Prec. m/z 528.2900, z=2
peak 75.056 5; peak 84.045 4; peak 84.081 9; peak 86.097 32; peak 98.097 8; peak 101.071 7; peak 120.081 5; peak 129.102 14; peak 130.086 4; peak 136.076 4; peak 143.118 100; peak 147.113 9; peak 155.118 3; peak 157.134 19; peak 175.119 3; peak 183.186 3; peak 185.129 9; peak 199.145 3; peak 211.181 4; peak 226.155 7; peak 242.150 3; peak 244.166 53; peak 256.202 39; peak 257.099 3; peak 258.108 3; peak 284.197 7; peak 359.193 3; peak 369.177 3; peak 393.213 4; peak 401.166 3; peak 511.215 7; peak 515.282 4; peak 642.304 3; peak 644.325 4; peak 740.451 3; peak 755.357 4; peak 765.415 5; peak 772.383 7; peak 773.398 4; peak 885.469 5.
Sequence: (+57.02)-ILQEGVDPK
Confidence in the match: highly likely
Formula: C46H78N12O16; Monoisotopic mass: 1054.5659 Da; Error: -0.4 ppm; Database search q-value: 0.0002; Measured neutral mass: 1054.565 Da
Ions assigned: 143.118 -> a1, 244.166 -> y2, 256.202 -> a2, 86.097 -> immonium L/I, 129.102 -> y1-H2O, 147.113 -> y1, 84.081 -> immonium K-NH3, 226.155 -> y2-H2O, 284.197 -> b2, 772.383 -> y7, 101.071 -> immonium Q, 885.469 -> y8, 755.357 -> y7-NH3, 644.325 -> y6, 515.282 -> y5, 84.045 -> immonium E-H2O, 130.086 -> y1-NH3, 369.177 -> internal GVDP, 258.108 -> internal QE, 242.150 -> internal LQ, 359.193 -> y3, 401.166 -> internal EGVD

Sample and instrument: The sample: material: liver. Digestion: trypsin. The experiment used HCD for fragmentation.